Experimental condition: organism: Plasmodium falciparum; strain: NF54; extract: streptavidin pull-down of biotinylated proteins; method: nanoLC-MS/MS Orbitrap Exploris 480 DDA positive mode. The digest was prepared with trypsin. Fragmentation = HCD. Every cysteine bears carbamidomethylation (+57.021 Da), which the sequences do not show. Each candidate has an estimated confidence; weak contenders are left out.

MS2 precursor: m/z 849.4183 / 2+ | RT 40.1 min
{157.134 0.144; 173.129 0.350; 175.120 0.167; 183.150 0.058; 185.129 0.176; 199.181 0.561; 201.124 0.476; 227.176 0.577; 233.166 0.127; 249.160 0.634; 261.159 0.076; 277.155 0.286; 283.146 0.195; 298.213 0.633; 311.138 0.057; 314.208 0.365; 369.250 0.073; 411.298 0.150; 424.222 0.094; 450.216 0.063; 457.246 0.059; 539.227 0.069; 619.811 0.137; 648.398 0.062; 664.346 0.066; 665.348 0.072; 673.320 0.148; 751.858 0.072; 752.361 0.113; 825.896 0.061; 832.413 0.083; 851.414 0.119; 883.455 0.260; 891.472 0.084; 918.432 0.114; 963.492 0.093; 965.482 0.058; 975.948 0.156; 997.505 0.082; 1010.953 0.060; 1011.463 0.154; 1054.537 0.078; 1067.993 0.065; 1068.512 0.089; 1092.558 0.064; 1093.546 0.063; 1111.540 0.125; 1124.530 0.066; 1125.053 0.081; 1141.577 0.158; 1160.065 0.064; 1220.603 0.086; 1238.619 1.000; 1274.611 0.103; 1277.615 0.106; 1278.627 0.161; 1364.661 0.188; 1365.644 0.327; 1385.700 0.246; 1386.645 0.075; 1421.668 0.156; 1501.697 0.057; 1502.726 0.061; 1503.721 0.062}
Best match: YIFYNNPISEYFK, secure
Modified residues: none | Elemental formula: C84H112N16O22 | Precursor error: +4.9 ppm | Explained intensity: 19% | Precursor neutral mass: 1696.822 Da | Stretches of unproven order: Y1-I2, P7-I8, S9-E10, Y11-K13
Peak labels: 249.160 = a_2+; 277.155 = b_2+; 883.455 = y_7+; 1421.668 = y_11+; 673.320 = y_5+; 1111.540 = y_9+; 1274.611 = y_10+; 424.222 = b_3+; 997.505 = y_8+; 1386.645 = b_11-H2O+; 1093.546 = y_9-H2O+; 457.246 = y_3+
Another precursor seems to contribute: LIALLANGEFHSGEQLGETLGMSR, charge 3, m/z 848.43; its peaks: 175.120 = y_1+; 227.176 = b_2+; 298.213 = b_3+; 411.298 = b_4+; 450.216 = y_4+; 664.346 = y_6+; 963.492 = y_9+; 1220.603 = y_11+; 1277.615 = y_12+